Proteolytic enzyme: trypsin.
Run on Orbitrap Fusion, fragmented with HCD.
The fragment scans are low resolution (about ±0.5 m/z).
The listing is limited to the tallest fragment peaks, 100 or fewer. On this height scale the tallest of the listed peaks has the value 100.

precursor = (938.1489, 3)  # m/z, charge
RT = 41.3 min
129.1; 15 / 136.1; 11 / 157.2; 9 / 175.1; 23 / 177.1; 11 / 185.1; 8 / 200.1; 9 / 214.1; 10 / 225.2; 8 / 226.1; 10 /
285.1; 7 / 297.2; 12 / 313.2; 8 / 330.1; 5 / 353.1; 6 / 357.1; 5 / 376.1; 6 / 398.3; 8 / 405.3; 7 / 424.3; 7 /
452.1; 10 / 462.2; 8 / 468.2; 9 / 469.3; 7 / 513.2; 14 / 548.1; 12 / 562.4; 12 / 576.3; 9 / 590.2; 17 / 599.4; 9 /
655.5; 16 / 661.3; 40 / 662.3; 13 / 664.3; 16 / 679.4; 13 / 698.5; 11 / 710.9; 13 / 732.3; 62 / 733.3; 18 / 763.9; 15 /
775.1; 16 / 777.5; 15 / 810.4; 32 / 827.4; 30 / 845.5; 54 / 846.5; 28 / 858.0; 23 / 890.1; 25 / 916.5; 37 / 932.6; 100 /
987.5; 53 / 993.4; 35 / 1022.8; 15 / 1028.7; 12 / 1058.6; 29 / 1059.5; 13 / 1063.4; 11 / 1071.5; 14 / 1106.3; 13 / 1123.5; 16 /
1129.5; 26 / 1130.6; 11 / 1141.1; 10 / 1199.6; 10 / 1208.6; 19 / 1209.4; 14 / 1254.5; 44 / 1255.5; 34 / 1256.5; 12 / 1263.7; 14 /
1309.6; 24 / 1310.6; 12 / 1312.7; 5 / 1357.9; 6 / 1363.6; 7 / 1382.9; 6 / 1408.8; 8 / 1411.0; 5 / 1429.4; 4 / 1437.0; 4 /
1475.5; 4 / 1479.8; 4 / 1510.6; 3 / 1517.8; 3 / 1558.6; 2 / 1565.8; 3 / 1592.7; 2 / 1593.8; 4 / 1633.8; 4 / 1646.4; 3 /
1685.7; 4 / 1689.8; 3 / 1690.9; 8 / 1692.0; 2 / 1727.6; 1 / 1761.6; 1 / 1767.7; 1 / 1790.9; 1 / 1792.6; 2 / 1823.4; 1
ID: QIYEHGVPQAPLAVTGETEKTGTMVR, very high, 99%
PTMs: none
Calculated mass: 2811.4225 Da
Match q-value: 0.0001
Residues the ladder does not order: Q1-I2, Y3-H5, G6-V7, P8-A10, T18-K20, T21-V25
Labelled peaks: 845.5 is y16^2, 993.4 is y19^2, 810.4 is b7-NH3, 827.4 is b7, 1309.6 is y12, 858.0 is y24^3, 175.1 is y1, 1208.6 is y11, 664.3 is y6, 1123.5 is b10, 655.5 is y12^2, 1209.4 is y11 iso1, 1071.5 is y21^2, 562.4 is b10^2, 1310.6 is y12 iso1, 136.1 is Imm-Y, 214.1 is a2, 576.3 is y10^2, 1408.8 is y13, 1479.8 is y14, 1689.8 is y16, 1592.7 is y15, 1790.9 is b17